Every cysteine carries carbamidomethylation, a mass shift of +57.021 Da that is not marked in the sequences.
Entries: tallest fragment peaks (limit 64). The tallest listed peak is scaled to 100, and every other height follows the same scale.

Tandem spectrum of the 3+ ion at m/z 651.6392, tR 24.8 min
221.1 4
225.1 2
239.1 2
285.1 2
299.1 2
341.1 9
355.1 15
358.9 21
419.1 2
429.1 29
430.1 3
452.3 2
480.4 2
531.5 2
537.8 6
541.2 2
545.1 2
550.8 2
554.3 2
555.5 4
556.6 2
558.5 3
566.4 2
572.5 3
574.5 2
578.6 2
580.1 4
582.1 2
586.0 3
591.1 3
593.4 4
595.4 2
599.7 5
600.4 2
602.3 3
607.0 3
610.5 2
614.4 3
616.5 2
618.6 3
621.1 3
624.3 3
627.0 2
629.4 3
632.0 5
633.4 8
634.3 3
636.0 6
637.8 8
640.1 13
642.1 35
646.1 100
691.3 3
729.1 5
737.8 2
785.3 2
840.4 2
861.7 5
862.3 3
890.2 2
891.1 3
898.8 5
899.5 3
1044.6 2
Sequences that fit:
#1 [Gln->pyro-Glu]-QSSGHGRQGSGSGQSPSRGR [90%]
Modified residues: cyclisation to pyroglutamate on the N-terminus | Chemical formula: C74H121N33O30 | Mass error: +0.0 ppm | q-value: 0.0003 | Protein's organism: Homo sapiens | Precursor neutral mass: 1951.896 Da
Labelled peaks: 480.4 is b5+; 572.5 is y5+; 646.1 is precursor-H2O+++; 691.3 is b15++

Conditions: The biological source of the sample is Pogona vitticeps. Enzyme used for proteolysis: trypsin. The peptides were measured on Orbitrap Fusion Lumos. Fragments were measured at unit resolution, so match them within 0.5 m/z.